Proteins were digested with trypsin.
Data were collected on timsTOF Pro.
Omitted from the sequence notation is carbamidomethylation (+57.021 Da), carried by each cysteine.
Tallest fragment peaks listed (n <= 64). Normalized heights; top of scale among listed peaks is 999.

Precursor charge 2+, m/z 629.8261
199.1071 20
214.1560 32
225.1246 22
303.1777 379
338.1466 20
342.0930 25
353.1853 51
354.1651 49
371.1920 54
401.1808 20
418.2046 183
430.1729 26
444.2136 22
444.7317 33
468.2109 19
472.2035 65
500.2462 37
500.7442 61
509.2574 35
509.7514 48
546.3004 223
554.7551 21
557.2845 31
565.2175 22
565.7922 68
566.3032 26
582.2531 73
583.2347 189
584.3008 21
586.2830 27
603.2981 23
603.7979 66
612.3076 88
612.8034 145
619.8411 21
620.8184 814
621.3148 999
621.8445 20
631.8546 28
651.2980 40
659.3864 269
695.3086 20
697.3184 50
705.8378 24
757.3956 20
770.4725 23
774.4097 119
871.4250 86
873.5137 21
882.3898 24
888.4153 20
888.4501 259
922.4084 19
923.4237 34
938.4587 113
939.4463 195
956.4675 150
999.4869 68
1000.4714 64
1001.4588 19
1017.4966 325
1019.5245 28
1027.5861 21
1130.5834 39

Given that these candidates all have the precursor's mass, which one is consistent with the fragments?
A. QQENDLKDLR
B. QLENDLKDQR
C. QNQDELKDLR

Option: B; peptide: QLENDLKDQR. b and y ions with a match: 2 for A, 13 for B and 2 for C.

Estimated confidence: high
Ions assigned: 303.1777 -> y2, 418.2046 -> y3, 546.3004 -> y4, 659.3864 -> y5, 774.4097 -> y6, 888.4501 -> y7, 444.7317 -> y7++, 1017.4966 -> y8, 509.2574 -> y8++, 1130.5834 -> y9, 565.7922 -> y9++, 371.1920 -> b3, 956.4675 -> b8, 401.1808 -> y3-NH3, 871.4250 -> y7-NH3, 999.4869 -> y8-H2O, 1000.4714 -> y8-NH3, 500.2462 -> y8-H2O++, 500.7442 -> y8-NH3++, 557.2845 -> y9-NH3++, 225.1246 -> b2-NH3, 353.1853 -> b3-H2O, 354.1651 -> b3-NH3, 468.2109 -> b4-NH3, 582.2531 -> b5-H2O, 583.2347 -> b5-NH3, 938.4587 -> b8-H2O, 939.4463 -> b8-NH3, 214.1560 -> a2, 620.8184 -> p-H2O++, 621.3148 -> p-NH3++, 472.2035 -> internal-LEND